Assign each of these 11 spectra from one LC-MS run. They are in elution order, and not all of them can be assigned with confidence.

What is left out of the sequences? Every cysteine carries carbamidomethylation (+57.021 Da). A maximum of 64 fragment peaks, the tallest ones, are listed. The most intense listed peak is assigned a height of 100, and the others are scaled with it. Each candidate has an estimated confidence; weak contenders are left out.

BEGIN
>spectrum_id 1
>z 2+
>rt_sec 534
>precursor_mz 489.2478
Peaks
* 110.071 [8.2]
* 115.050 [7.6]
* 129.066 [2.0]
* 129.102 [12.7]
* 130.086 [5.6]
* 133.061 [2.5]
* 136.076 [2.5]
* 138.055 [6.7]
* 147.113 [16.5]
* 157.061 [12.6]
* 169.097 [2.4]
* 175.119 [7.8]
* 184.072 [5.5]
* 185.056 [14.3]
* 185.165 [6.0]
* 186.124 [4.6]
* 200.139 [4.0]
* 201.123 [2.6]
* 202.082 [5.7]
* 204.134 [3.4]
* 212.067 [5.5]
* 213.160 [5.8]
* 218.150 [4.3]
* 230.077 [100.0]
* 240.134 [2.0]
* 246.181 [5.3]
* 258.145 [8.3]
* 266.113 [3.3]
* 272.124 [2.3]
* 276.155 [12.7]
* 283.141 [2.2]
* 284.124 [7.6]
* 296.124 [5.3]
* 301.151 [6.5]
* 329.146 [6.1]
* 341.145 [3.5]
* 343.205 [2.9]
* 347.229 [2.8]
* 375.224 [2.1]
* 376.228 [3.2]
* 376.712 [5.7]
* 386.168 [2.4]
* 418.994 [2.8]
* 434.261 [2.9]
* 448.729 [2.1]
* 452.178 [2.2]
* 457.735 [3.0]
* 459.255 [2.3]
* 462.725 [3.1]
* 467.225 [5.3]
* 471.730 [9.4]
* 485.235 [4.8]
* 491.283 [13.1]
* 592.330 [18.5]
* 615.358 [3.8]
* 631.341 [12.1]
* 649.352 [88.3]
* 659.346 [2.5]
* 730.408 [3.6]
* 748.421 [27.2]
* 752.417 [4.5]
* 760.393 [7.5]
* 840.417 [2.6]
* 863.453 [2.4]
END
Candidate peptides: {"NN(+0.98)VGTGSTVK": "70%", "N(+0.98)NVGTGSTVK": "30%"}
Same sequence; the site is what is uncertain.
Peaks accounted for for the leading candidate: 129.102 [y1-H2O], 130.086 [y1-NH3], 147.113 [y1], 201.123 [internal TV], 202.082 [a2], 212.067 [b2-H2O], 230.077 [b2], 240.134 [internal VGT-H2O], 246.181 [y2], 258.145 [internal VGT], 272.124 [internal N(+0.98)VG], 301.151 [a3], 329.146 [b3], 347.229 [y3], 386.168 [b4], 434.261 [y4], 491.283 [y5], 592.330 [y6], 631.341 [y7-H2O], 649.352 [y7], 730.408 [y8-H2O], 748.421 [y8], 863.453 [y9]

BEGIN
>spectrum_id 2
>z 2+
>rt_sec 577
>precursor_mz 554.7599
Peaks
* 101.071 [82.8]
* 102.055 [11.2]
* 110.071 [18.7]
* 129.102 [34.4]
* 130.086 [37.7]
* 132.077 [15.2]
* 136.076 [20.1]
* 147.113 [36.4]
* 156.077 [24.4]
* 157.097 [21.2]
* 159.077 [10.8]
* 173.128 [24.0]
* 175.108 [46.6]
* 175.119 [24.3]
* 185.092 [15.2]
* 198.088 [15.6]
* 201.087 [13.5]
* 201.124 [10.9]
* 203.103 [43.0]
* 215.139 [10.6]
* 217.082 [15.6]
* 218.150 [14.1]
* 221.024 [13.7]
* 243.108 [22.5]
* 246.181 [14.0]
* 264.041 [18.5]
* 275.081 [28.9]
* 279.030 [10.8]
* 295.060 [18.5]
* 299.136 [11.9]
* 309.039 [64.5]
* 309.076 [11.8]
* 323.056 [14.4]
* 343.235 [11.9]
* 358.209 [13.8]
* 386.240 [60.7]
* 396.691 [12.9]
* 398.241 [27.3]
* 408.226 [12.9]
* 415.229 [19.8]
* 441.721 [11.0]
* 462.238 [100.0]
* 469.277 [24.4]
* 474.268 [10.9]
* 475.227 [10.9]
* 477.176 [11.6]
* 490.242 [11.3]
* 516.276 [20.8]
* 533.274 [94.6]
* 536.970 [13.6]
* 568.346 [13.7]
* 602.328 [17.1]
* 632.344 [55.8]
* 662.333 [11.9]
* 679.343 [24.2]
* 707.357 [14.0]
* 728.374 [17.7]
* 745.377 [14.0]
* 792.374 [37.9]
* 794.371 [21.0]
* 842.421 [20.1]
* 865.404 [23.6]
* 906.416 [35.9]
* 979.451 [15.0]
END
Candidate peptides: {"TTNCVAPM(+15.99)AK": "98%"}
Peaks accounted for: 129.102 [y1-H2O], 130.086 [y1-NH3], 147.113 [y1], 175.108 [a2], 185.092 [b2-H2O], 201.124 [y2-NH3], 203.103 [b2], 218.150 [y2], 299.136 [b3-H2O], 396.691 [y7++], 398.241 [y4-CH4SO], 462.238 [y4], 469.277 [y5-CH4SO], 477.176 [b4], 533.274 [y5], 568.346 [y6-CH4SO], 632.344 [y6], 728.374 [y7-CH4SO], 792.374 [y7], 842.421 [y8-CH4SO], 906.416 [y8]

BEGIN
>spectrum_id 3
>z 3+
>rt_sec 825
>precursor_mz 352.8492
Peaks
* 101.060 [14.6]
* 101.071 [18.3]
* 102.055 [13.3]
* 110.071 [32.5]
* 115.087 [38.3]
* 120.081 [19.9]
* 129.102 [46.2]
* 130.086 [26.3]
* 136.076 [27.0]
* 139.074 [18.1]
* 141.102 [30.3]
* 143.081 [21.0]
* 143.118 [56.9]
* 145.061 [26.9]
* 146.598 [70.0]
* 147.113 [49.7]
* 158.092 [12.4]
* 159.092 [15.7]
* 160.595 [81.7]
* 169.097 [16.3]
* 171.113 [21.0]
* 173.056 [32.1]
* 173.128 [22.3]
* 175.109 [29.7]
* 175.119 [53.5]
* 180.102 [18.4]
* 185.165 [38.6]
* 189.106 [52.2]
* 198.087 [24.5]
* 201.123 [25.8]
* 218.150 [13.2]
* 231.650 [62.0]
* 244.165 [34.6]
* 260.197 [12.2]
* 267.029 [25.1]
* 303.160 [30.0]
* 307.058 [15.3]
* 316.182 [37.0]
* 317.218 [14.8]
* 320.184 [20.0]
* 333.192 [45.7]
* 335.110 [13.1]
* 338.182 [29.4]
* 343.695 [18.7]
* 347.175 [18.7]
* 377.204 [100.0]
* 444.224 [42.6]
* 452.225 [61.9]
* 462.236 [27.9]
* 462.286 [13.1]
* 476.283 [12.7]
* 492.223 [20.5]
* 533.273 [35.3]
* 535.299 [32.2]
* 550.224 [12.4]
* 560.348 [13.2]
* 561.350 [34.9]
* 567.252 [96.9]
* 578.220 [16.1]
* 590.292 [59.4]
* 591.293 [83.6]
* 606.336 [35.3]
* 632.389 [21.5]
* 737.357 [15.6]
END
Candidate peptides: {"(+26.02)-RHGLDNYR": "90%"}
Peaks accounted for: 110.071 [Imm-H], 136.076 [Imm-Y], 158.092 [y1-NH3], 160.595 [b2++], 175.119 [y1], 180.102 [b3-H2O++], 189.106 [b3++], 303.160 [b5++], 320.184 [b2], 338.182 [y2], 347.175 [parent-NH3+++], 377.204 [b3], 452.225 [y3], 550.224 [y4-NH3], 567.252 [y4], 737.357 [y6]

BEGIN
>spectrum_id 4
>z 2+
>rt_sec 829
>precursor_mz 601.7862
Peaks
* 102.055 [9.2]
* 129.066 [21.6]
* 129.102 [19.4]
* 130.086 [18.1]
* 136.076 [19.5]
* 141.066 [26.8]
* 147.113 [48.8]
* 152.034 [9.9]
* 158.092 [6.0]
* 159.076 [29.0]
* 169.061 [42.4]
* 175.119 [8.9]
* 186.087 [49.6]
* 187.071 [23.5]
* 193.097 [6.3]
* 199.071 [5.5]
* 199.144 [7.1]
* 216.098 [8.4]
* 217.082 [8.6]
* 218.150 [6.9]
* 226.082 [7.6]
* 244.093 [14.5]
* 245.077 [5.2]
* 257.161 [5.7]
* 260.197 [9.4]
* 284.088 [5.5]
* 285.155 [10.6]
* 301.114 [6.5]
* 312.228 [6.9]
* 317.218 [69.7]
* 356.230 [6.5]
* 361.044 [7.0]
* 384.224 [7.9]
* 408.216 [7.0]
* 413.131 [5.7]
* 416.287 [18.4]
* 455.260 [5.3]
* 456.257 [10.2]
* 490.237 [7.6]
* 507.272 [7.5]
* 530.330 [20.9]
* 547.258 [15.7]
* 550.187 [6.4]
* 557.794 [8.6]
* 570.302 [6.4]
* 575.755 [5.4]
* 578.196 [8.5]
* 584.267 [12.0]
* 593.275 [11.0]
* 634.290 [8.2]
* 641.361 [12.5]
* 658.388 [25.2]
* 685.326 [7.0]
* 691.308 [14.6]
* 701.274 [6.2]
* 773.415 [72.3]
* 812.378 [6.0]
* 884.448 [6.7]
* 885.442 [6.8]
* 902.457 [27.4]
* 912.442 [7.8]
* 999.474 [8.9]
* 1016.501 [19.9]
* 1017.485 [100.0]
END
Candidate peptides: {"GQN(+0.98)EDQNVGIK": "90%", "GQ(+0.98)NEDQNVGIK": "5%"}
Same sequence; the site is what is uncertain.
Peaks accounted for for the leading candidate: 102.055 [Imm-E], 129.102 [y1-H2O], 130.086 [y1-NH3], 147.113 [y1], 158.092 [a2], 169.061 [b2-NH3], 186.087 [b2], 216.098 [internal QN(+0.98)-CO], 217.082 [internal N(+0.98)E-CO], 244.093 [internal QN(+0.98)], 245.077 [internal N(+0.98)E], 260.197 [y2], 284.088 [b3-NH3], 301.114 [b3], 317.218 [y3], 384.224 [internal NVGI], 413.131 [b4-NH3], 416.287 [y4], 530.330 [y5], 593.275 [parent-NH3++], 641.361 [y6-NH3], 658.388 [y6], 773.415 [y7], 884.448 [y8-H2O], 902.457 [y8], 999.474 [y9-H2O], 1017.485 [y9]

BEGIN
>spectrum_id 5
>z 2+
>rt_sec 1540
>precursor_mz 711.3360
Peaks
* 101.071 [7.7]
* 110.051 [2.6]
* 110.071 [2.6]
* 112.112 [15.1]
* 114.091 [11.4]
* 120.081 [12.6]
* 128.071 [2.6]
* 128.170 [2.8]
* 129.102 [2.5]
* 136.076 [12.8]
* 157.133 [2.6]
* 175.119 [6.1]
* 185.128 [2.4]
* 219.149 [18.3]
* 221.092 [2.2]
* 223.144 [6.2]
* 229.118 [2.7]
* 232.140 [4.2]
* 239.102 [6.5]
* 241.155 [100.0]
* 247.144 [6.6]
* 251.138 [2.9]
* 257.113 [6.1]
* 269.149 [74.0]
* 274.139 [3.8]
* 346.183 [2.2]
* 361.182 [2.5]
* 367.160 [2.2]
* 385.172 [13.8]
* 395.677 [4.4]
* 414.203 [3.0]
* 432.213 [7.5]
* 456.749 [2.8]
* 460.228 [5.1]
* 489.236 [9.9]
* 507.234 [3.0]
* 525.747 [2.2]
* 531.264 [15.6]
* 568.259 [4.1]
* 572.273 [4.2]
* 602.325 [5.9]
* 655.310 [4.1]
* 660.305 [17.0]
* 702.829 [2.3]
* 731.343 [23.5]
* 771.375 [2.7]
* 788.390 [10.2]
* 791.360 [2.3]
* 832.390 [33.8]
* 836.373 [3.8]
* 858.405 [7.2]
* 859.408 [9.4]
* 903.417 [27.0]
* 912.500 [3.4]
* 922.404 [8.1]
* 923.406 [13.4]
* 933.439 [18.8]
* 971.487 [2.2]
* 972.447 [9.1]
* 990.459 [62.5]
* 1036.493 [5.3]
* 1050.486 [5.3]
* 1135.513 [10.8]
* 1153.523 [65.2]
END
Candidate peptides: {"(+26.02)-ELYGTTAEANNGR": "80%"}
Peaks accounted for: 128.071 [a1], 136.076 [Imm-Y], 175.119 [y1], 221.092 [internal YG], 232.140 [y2], 241.155 [a2], 251.138 [b2-H2O], 269.149 [b2], 274.139 [internal TTA], 346.183 [y3], 414.203 [b3-H2O], 432.213 [b3], 460.228 [y4], 489.236 [b4], 531.264 [y5], 568.259 [y11-H2O++], 572.273 [b5-H2O], 660.305 [y6], 702.829 [parent-NH3++], 731.343 [y7], 832.390 [y8], 933.439 [y9], 972.447 [y10-H2O], 990.459 [y10], 1135.513 [y11-H2O], 1153.523 [y11]

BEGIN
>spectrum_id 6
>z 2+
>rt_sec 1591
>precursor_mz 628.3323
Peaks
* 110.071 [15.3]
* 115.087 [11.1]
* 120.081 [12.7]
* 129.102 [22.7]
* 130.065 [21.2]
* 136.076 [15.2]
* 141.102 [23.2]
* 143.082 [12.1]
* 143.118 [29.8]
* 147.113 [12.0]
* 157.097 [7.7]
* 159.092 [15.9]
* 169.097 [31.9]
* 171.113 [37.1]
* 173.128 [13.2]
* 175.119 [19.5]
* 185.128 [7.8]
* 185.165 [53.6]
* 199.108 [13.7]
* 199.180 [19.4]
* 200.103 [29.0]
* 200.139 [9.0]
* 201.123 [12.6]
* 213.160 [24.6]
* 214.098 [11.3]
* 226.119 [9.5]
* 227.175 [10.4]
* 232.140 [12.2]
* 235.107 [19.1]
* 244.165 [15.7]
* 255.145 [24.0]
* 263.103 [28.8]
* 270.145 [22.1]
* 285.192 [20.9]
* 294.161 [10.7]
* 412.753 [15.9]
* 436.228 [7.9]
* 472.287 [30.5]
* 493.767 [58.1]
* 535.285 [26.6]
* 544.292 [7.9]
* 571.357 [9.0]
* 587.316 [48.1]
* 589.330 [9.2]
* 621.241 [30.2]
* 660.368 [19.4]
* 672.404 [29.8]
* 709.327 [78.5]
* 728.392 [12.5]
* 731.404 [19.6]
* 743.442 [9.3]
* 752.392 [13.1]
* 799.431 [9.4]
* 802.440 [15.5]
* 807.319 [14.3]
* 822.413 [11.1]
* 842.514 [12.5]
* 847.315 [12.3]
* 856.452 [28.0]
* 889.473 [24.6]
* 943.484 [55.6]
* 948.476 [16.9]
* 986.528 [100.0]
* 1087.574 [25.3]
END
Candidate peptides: {"AAGLSGAVQDAAPK": "90%"}
Peaks accounted for: 115.087 [a2], 129.102 [y1-H2O], 143.082 [b2], 147.113 [y1], 200.103 [b3], 244.165 [y2], 728.392 [y7], 799.431 [y8], 856.452 [y9], 943.484 [y10]
Probable co-eluting peptide: APTPSAAAEVVSR, 2+, precursor 628.34. Ions: 169.097 [b2], 175.119 [y1], 270.145 [b3], 589.330 [y5], 660.368 [y6], 731.404 [y7], 802.440 [y8], 889.473 [y9], 986.528 [y10], 1087.574 [y11]

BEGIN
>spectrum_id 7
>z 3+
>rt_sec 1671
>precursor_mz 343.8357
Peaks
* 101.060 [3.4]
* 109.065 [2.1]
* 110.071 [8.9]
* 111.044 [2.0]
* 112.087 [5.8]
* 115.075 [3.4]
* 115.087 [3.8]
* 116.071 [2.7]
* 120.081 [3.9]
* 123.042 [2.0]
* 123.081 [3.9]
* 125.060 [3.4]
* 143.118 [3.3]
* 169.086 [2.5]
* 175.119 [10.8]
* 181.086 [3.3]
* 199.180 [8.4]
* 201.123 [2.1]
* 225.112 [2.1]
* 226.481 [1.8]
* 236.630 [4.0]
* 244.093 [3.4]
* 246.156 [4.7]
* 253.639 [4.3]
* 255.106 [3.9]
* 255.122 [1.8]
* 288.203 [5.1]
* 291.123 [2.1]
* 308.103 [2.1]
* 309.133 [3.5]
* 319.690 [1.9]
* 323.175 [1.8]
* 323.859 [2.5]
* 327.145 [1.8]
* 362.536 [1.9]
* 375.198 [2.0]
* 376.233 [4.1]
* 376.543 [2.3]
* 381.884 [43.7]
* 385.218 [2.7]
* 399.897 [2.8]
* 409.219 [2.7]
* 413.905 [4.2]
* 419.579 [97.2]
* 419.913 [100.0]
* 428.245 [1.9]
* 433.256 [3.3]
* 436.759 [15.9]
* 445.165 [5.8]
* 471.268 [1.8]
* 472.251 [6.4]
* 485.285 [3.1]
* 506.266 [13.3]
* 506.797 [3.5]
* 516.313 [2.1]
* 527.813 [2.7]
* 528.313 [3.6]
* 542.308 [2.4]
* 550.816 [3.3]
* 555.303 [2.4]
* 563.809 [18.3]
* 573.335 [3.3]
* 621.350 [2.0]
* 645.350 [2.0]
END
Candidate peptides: {"CFHLPEAR": "80%"}
Peaks accounted for: 110.071 [Imm-H], 112.087 [Imm-R-NH3], 120.081 [Imm-F], 175.119 [y1], 236.630 [y4++], 246.156 [y2], 308.103 [b2], 375.198 [y3], 445.165 [b3], 472.251 [y4]

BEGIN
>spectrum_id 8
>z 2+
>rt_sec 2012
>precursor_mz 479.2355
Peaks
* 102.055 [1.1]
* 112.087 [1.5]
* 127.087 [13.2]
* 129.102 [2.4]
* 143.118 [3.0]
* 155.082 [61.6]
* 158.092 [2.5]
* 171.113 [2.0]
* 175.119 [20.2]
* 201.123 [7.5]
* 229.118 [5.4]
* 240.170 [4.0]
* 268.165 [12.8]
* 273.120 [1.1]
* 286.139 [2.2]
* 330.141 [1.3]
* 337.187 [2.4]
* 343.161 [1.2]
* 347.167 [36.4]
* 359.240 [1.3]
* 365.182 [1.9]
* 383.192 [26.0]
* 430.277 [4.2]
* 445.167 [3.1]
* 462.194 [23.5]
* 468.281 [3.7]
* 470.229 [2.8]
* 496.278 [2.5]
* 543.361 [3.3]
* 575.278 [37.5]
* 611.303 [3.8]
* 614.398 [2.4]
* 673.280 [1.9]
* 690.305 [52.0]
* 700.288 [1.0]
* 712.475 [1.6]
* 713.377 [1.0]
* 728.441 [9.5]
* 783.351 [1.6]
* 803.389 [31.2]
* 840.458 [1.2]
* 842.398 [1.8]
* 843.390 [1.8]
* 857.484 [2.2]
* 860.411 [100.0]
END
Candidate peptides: {"PGLDIDGDR": "99%"}
Peaks accounted for: 112.087 [Imm-R-NH3], 127.087 [a2], 143.118 [internal GL-CO], 155.082 [b2], 158.092 [y1-NH3], 171.113 [internal GL], 175.119 [y1], 201.123 [internal LD-CO], 229.118 [internal LD], 240.170 [a3], 268.165 [b3], 273.120 [y2-NH3], 286.139 [internal GLD], 330.141 [y3-NH3], 347.167 [y3], 365.182 [b4-H2O], 383.192 [b4], 445.167 [y4-NH3], 462.194 [y4], 468.281 [a5], 470.229 [parent-H2O++], 496.278 [b5], 575.278 [y5], 611.303 [b6], 673.280 [y6-NH3], 690.305 [y6], 783.351 [b8], 803.389 [y7], 842.398 [y8-H2O], 843.390 [y8-NH3], 860.411 [y8]

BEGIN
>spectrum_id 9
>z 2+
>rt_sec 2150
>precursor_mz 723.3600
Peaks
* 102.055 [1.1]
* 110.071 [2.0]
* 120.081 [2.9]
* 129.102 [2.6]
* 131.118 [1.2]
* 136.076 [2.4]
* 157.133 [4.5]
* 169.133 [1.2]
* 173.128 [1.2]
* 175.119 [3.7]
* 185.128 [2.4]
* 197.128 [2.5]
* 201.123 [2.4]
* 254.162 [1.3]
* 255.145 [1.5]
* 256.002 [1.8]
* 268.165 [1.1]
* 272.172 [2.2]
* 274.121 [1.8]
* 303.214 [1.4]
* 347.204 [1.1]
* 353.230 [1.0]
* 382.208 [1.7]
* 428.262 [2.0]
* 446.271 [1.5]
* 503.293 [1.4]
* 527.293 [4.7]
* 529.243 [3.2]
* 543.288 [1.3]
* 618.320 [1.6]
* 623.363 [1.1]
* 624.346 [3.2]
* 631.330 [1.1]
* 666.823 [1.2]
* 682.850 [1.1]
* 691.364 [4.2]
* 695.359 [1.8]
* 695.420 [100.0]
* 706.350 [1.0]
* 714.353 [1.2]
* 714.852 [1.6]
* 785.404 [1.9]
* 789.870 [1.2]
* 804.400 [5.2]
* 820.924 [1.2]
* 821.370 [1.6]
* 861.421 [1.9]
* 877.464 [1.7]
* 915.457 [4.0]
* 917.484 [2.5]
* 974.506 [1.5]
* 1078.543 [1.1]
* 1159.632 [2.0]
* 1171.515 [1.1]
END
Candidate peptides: {"(+26.02)-IGANM(+15.99)IWDAEKR": "35%"}
Peaks accounted for: 102.055 [Imm-E], 169.133 [a2], 175.119 [y1], 197.128 [b2], 268.165 [b3], 303.214 [y2], 382.208 [b4], 503.293 [y4], 529.243 [b5], 618.320 [y5], 691.364 [parent-CH4SO++], 714.353 [parent-H2O++], 714.852 [parent-NH3++], 804.400 [y6], 917.484 [y7]

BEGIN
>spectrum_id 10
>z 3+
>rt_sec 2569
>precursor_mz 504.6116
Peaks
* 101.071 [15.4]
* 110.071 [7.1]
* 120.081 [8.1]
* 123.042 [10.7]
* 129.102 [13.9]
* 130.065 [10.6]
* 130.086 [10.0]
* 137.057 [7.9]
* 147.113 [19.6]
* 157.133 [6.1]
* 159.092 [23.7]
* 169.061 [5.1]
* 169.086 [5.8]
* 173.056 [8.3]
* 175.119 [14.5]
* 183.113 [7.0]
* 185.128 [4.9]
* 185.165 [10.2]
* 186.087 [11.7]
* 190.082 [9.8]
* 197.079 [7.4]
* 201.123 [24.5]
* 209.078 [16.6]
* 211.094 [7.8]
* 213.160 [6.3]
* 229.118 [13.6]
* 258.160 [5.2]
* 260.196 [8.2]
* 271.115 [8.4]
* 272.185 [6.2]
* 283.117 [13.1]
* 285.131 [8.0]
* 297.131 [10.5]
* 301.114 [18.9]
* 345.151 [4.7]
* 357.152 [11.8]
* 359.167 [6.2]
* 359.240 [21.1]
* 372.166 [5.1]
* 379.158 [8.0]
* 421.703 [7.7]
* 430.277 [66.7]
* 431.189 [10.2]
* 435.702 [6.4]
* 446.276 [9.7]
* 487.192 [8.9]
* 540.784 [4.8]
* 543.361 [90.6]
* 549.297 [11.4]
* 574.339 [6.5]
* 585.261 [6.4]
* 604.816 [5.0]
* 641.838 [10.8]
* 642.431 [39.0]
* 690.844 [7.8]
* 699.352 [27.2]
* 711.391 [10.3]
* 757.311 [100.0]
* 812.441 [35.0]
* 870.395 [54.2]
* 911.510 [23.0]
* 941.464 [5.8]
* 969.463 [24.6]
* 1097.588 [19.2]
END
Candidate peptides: {"SRN(+0.98)PEGDIVLAALR": "98%"}
Peaks accounted for: 157.133 [internal LA-CO], 173.056 [internal GD], 175.119 [y1], 185.128 [internal LA], 185.165 [internal IV-CO], 201.123 [internal DI-CO], 213.160 [internal IV], 229.118 [internal DI], 272.185 [y5++], 359.167 [b3], 359.240 [y3], 379.158 [b7++], 430.277 [y4], 435.702 [b8++], 543.361 [y5], 585.261 [b5], 642.431 [y6], 757.311 [b7], 870.395 [b8], 941.464 [a9], 969.463 [b9]

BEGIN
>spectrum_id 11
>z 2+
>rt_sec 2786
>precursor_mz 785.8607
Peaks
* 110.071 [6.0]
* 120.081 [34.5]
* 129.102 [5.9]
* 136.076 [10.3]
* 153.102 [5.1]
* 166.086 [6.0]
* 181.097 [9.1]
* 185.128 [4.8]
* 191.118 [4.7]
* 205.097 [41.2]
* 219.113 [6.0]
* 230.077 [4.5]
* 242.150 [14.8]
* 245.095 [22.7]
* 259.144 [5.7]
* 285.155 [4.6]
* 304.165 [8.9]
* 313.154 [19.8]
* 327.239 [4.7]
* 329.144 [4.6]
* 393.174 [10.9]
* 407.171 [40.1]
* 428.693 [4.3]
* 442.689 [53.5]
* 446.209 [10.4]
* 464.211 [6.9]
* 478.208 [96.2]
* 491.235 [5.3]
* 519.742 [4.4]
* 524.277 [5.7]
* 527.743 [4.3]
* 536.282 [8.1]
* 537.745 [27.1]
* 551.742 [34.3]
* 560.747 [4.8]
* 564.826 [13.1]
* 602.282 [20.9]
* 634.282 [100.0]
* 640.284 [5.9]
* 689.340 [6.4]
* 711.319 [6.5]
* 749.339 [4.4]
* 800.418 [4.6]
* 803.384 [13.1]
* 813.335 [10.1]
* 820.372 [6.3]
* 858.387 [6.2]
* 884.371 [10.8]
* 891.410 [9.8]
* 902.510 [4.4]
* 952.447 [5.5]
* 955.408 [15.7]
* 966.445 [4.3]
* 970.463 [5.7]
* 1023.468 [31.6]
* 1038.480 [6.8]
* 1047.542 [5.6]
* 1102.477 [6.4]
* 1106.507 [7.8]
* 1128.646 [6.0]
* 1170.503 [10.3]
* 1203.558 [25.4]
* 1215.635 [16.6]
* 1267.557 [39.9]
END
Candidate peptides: {"FGVPM(+15.99)GYGGPHAAFF": "99%"}
Peaks accounted for: 110.071 [Imm-H], 120.081 [Imm-F], 136.076 [Imm-Y], 166.086 [y1], 205.097 [b2], 304.165 [b3], 313.154 [y2], 602.282 [y12-CH4SO++], 634.282 [y12++], 689.340 [y6], 803.384 [y8], 966.445 [y9], 1023.468 [y10], 1106.507 [y11-CH4SO], 1170.503 [y11], 1203.558 [y12-CH4SO], 1267.557 [y12]

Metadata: For digestion, trypsin was used. Which instrument and fragmentation? Orbitrap Exploris 480 and HCD.